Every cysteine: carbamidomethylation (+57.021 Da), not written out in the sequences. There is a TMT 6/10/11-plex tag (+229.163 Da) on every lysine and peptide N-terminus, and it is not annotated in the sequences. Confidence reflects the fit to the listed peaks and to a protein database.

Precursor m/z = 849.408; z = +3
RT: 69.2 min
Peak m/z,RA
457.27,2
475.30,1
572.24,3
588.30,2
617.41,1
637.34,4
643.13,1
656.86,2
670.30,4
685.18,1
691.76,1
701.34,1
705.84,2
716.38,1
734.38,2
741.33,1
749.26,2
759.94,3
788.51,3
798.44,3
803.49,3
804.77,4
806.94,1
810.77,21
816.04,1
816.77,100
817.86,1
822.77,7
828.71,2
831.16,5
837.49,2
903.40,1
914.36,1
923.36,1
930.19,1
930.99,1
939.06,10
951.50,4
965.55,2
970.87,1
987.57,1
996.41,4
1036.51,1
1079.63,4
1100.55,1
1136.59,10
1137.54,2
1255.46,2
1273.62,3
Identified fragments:
y7+	788.51
y8+ +Y	951.50
y9+ +Q	1079.63
y10+ +G	1136.59
y14++	759.94
y15++ +S	803.49
y18++ +ASI	939.06
y19++ +D	996.41
b4+	670.30
b14++	798.44
b4-H3PO4+	572.24
b12-H3PO4++	656.86
b14-H3PO4++	749.26
b15-H3PO4++	831.16
precursor-H3PO4+++	816.77
Best match: SAS[+79.9663]DASISSGTHGQYSILQTAR - 0.60 / S[+79.9663]ASDASISSGTHGQYSILQTAR - 0.35
Precursor neutral mass: 2545.202 Da

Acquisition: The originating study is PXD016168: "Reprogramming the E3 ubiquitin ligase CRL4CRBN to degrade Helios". The sample material stems from Homo sapiens. Sample conditions: run type: fraction series; strain: Jurkat; material: cells; health: T-cell acute lymphoblastic leukemia cell line; time: 4 hours; tmt channels: vehicle (DMSO) x3, ALV1 1 µM, ALV2 1 µM; fraction: 5. The protease used was trypsin. Instrument used: Orbitrap Fusion Lumos. Fragmentation used: CID. MS2 resolution: low (0.5 m/z tolerance).